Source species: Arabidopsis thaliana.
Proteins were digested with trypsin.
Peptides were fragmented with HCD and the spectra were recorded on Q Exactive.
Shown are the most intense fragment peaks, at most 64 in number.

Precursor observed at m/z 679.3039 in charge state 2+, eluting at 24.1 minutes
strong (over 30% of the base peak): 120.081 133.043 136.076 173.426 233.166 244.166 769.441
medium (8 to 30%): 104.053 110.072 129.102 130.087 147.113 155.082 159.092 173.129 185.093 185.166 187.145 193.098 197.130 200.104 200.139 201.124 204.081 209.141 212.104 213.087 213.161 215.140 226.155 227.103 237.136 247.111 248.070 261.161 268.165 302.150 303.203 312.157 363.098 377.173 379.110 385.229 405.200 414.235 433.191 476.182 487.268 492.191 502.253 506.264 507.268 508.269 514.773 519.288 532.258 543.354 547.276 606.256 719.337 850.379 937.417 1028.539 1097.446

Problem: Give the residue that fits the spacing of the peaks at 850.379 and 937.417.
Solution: They sit 87.038 apart, and that matches serine (S) (residue mass 87.032).

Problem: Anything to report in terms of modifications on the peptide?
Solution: Yes, list carbamidomethylation on C3 and carbamidomethylation on C7.

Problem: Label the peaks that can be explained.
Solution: y1 +K 147.11, y2 +P 244.17, y5 +C[Carbamidomethyl]SD 606.26, y6 +L 719.34, y7 +M 850.38, y8 +S 937.42, y9 +C[Carbamidomethyl] 1097.45, b2 +LF 261.16, y1-H2O 129.10, y1-NH3 130.09, y2-H2O 226.16, a2 233.17, C[Carbamidomethyl]SD internal 363.10, C[Carbamidomethyl]SM internal 379.11, LC[Carbamidomethyl]SD internal 476.18, Imm-M 104.05, Imm-F 120.08, Imm-C(cam) 133.04

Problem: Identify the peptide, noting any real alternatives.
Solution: LFC[Carbamidomethyl]SMLC[Carbamidomethyl]SDPK
Reliability: firm

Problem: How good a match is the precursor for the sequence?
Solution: The mass error is +4.1 ppm, as the calculated m/z is 679.3011.

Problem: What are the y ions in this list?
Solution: y1, y2, y5, y6, y7, y8 and y9.

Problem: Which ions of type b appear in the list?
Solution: b2.